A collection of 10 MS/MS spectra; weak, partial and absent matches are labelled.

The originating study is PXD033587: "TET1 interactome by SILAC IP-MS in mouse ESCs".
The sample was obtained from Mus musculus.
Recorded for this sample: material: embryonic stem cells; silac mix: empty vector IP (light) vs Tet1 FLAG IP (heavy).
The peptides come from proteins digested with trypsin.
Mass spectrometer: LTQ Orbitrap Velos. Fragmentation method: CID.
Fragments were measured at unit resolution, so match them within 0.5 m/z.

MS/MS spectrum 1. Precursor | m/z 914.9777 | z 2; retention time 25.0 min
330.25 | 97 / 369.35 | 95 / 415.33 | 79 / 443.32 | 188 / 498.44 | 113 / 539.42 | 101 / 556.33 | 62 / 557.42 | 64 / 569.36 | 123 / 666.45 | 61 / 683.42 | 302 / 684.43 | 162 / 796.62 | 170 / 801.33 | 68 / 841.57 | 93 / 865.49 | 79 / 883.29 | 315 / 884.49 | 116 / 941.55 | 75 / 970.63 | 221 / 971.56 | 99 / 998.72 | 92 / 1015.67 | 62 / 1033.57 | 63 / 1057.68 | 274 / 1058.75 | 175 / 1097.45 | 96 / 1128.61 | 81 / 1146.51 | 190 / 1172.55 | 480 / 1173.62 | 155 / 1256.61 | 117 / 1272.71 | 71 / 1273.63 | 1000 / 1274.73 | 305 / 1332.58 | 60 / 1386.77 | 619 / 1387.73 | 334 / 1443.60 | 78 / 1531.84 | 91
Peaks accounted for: 369.35: y3, 498.44: y4, 569.36: y5, 683.42: y6, 796.62: y7, 970.63: y9, 1057.68: y10, 1172.55: y11, 1273.63: y12, 1386.77: y13, 330.25: b3, 443.32: b4, 556.33: b5, 1033.57: b10, 1146.51: b11, 1531.84: b15, 666.45: y6-NH3, 865.49: y8-H2O, 1256.61: y12-NH3, 539.42: b5-NH3, 841.57: b8-H2O, 1015.67: b10-H2O, 1128.61: b11-H2O, 1443.60: b14-NH3, 415.33: a4, 684.43: y6 iso1, 971.56: y9 iso1, 1058.75: y10 iso1, 1173.62: y11 iso1, 1274.73: y12 iso1, 1387.73: y13 iso1
Call: SQNIITDSSSLNAEAIR[+10.0083] [almost certain]
Chemical formula: C68[13C]6H127N19[15N]4O30 | Calculated mass: 1827.9202 Da | Matched intensity: 86% | Bonds covered: 12 of 16 | Protein's organism: Mus musculus | Measured neutral mass: 1827.941 Da

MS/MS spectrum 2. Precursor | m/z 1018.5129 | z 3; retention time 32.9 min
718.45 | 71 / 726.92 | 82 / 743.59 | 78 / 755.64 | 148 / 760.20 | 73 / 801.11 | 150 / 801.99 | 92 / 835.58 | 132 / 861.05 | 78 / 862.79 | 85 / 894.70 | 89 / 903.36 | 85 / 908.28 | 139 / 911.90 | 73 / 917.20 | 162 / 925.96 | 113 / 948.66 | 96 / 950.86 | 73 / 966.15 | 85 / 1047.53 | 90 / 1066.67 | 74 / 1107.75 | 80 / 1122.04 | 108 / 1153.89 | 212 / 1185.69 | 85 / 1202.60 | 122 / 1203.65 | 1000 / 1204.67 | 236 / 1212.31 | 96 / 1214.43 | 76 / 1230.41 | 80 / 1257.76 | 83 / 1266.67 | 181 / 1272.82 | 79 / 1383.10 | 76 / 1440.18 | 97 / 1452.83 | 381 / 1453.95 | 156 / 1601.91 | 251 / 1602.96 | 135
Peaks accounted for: 835.58: y7, 948.66: y8, 1203.65: y11, 1601.91: y15, 894.70: y16++, 1122.04: y21++, 861.05: y24+++, 1153.89: b11, 1266.67: b12, 1452.83: b13, 726.92: b13++, 925.96: b17++, 1185.69: y11-H2O, 917.20: b17-H2O++, 1204.67: y11 iso1, 1453.95: b13 iso1, 1602.96: y15 iso1
Call: ETWGHSILATGLWPDSVPSALFATEDSR[+10.0083] [highly likely]
Chemical formula: C131[13C]6H203N31[15N]4O44 | Calculated mass: 3052.4806 Da | Matched intensity: 62% | Bonds covered: 8 of 27 | Protein's organism: Mus musculus | Measured neutral mass: 3052.517 Da

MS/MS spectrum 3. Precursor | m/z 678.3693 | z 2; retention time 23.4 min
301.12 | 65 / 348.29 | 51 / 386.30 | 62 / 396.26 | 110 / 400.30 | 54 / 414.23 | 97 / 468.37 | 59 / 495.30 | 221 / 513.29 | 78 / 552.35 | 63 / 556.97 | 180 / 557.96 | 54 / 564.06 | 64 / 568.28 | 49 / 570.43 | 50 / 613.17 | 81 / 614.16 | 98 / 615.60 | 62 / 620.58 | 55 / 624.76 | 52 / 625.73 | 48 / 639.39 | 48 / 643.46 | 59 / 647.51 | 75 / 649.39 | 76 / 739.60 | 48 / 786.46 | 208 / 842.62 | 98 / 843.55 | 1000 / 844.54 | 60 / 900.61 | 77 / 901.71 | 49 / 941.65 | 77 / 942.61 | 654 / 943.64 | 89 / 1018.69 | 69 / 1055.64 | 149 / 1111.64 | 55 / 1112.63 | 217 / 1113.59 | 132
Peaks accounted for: 348.29: y2, 786.46: y6, 843.55: y7, 942.61: y8, 1055.64: y9, 564.06: y10++, 301.12: b4, 414.23: b5, 513.29: b6, 570.43: b7, 396.26: b5-H2O, 495.30: b6-H2O, 552.35: b7-H2O, 386.30: a5, 844.54: y7 iso1, 943.64: y8 iso1
Call: ATGAIVGNPNLYR[+10.0083] [almost certain]
Chemical formula: C53[13C]6H96N14[15N]4O18 | Calculated mass: 1354.7233 Da | Matched intensity: 62% | Bonds covered: 6 of 12 | Protein's organism: Mus musculus | Measured neutral mass: 1354.724 Da

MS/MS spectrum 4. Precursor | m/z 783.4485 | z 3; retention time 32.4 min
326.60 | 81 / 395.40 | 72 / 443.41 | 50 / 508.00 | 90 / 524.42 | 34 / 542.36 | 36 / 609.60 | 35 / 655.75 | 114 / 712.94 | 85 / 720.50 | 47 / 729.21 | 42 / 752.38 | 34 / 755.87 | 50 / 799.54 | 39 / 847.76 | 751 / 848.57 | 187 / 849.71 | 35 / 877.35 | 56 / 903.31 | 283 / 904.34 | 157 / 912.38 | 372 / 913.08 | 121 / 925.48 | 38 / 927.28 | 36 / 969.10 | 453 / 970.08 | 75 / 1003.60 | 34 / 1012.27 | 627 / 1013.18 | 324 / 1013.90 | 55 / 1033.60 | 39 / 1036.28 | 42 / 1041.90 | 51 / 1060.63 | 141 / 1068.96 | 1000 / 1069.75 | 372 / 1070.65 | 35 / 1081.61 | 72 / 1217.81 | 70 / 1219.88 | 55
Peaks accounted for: 720.50: y6, 1217.81: y11, 609.60: y11++, 847.76: y15++, 912.38: y16++, 1012.27: y18++, 1068.96: y19++, 712.94: y19+++, 326.60: b3, 655.75: b6, 903.31: y16-H2O++
Call: IVLSLEPLEHPLISSPSFFSK[+8.0142] [more likely than not]
Measured neutral mass: 2347.324 Da

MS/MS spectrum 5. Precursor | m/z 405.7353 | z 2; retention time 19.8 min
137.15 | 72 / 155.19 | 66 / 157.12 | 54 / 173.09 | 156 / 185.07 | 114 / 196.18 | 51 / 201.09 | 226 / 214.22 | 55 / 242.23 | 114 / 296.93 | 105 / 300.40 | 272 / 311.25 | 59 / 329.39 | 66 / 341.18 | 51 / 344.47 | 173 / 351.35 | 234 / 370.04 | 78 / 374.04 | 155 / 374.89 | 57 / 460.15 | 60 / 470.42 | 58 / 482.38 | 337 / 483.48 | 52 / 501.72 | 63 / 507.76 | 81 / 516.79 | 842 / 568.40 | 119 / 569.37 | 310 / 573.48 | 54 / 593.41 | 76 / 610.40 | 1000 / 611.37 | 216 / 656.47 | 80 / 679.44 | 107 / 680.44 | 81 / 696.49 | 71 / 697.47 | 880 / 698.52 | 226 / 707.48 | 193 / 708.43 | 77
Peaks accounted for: 155.19: y1, 351.35: y3, 482.38: y4, 610.40: y5, 697.47: y6, 201.09: b2, 329.39: b3, 656.47: b6, 137.15: y1-H2O, 593.41: y5-NH3, 679.44: y6-H2O, 311.25: b3-H2O, 173.09: a2, 483.48: y4 iso1, 611.37: y5 iso1, 698.52: y6 iso1
Call: ISQMPVK[+8.0142] [almost certain]
Chemical formula: C29[13C]6H63N7[15N]2O10S | Calculated mass: 809.4561 Da | Matched intensity: 54% | Bonds covered: 5 of 6 | Protein's organism: Mus musculus | Measured neutral mass: 809.456 Da

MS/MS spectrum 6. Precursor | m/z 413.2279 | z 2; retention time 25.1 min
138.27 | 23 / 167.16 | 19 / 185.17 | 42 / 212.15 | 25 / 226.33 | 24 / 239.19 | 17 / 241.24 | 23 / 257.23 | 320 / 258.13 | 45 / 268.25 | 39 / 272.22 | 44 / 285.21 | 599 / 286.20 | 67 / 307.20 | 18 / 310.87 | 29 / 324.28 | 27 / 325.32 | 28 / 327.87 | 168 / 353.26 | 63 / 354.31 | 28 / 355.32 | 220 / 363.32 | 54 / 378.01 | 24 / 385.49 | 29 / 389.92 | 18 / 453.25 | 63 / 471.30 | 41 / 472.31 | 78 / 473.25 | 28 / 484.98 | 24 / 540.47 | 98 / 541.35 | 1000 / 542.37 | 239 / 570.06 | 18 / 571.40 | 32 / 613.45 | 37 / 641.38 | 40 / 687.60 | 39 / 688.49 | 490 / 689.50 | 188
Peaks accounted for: 268.25: y2, 355.32: y3, 541.35: y5, 688.49: y6, 285.21: b2, 471.30: b4, 138.27: y1-NH3, 453.25: b4-H2O, 257.23: a2, 542.37: y5 iso1, 689.50: y6 iso1
Call: HM[+15.9949]SVSIK[+8.0142] [highly likely]
Chemical formula: C28[13C]6H60N8[15N]2O11S | Calculated mass: 824.4306 Da | Matched intensity: 73% | Bonds covered: 4 of 6 | Measured neutral mass: 824.441 Da

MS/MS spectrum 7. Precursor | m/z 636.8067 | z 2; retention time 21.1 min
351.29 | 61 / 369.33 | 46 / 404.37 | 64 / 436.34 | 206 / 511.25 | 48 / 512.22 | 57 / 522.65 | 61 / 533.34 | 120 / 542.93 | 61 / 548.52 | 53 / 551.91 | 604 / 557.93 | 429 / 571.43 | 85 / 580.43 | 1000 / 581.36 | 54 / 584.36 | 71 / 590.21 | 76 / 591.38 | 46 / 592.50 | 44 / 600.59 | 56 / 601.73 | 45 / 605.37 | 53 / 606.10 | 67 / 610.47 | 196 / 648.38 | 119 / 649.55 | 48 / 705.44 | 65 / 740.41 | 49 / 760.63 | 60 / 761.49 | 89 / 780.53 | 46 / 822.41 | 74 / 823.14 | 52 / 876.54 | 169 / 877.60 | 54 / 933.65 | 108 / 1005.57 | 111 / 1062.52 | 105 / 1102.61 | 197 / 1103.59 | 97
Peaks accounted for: 404.37: y4, 533.34: y5, 648.38: y6, 761.49: y7, 876.54: y8, 1005.57: y9, 1102.61: y10, 551.91: y10++, 512.22: b4, 740.41: b6, 369.33: a3, 649.55: y6 iso1, 877.60: y8 iso1, 1103.59: y10 iso1
Call: [+57.0215]-IPEDLDETAGR [highly likely]
Chemical formula: C52H85N15O22 | Calculated mass: 1271.5994 Da | Matched intensity: 36% | Bonds covered: 7 of 10 | Protein's organism: Mus musculus | Measured neutral mass: 1271.599 Da

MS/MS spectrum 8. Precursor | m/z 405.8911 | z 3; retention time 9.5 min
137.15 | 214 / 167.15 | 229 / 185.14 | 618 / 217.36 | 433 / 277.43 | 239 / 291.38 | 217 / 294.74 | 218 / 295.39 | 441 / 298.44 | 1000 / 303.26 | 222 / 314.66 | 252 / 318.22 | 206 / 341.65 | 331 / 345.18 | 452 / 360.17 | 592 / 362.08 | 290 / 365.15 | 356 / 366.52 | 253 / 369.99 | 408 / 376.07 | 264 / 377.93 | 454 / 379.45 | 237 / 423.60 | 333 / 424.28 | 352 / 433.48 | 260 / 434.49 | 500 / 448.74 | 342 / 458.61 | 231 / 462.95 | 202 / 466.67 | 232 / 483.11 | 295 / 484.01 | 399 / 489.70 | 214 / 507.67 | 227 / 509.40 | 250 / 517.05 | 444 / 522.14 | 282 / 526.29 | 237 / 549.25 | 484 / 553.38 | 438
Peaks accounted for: 185.14: y1, 298.44: y2, 434.49: y3, 295.39: b2, 424.28: b3, 553.38: b4, 277.43: b4++, 167.15: y1-H2O
Call: R[+10.0083]QEENDK[+8.0142]LR[+10.0083] [almost certain]
Chemical formula: C29[13C]18H82N8[15N]10O18 | Calculated mass: 1214.6362 Da | Matched intensity: 28% | Bonds covered: 6 of 8 | Protein's organism: Mus musculus | Measured neutral mass: 1214.651 Da

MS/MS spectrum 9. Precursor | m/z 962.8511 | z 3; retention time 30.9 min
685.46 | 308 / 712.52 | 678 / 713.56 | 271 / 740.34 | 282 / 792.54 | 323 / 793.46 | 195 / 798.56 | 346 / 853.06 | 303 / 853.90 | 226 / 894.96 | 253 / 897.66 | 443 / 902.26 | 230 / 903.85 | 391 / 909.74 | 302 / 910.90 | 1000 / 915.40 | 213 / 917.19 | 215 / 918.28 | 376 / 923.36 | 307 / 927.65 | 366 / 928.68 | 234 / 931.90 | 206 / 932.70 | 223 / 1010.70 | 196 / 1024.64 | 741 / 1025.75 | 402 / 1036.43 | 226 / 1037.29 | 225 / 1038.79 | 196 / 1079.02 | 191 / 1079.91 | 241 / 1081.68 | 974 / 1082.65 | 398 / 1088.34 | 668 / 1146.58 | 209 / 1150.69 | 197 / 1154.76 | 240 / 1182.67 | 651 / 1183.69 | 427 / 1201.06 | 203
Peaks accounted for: 712.52: y6, 927.65: y8, 1024.64: y9, 1081.68: y10, 1182.67: y11, 1154.76: b10, 853.06: b15++, 903.85: b16++, 1088.34: b20++, 1201.06: b22++, 713.56: y6 iso1, 928.68: y8 iso1, 1025.75: y9 iso1, 1082.65: y10 iso1, 1183.69: y11 iso1
Call: IR[+10.0083]M[+15.9949]ENILSGNPLLNLTGPSQPQANFK[+8.0142] [highly likely]
Chemical formula: C113[13C]12H206N30[15N]6O39S | Calculated mass: 2885.5188 Da | Matched intensity: 49% | Bonds covered: 7 of 25 | Protein's organism: Mus musculus | Measured neutral mass: 2885.531 Da

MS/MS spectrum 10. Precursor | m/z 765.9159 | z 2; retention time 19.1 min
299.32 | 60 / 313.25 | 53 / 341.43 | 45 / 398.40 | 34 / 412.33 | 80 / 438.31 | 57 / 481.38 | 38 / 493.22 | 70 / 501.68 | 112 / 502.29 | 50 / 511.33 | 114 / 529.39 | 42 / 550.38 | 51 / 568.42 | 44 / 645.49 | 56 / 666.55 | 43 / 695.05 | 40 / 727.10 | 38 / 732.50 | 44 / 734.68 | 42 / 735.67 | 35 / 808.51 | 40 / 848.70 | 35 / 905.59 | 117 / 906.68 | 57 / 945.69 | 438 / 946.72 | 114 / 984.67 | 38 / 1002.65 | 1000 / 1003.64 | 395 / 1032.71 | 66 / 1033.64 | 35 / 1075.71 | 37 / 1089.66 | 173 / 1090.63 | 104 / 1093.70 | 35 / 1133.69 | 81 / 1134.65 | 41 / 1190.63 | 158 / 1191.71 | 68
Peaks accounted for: 438.31: y3, 808.51: y7, 905.59: y8, 1002.65: y9, 1089.66: y10, 645.49: y12++, 695.05: y13++, 529.39: b6, 1093.70: b12, 984.67: y9-H2O, 511.33: b6-H2O, 1075.71: b12-H2O, 313.25: a4, 501.68: y9++ or a6, 1190.63: y11 or b13, 906.68: y8 iso1, 1003.64: y9 iso1, 1090.63: y10 iso1
Call: AAVVTSPPPTTAPH[+57.0215]K [more likely than not]
Measured neutral mass: 1529.817 Da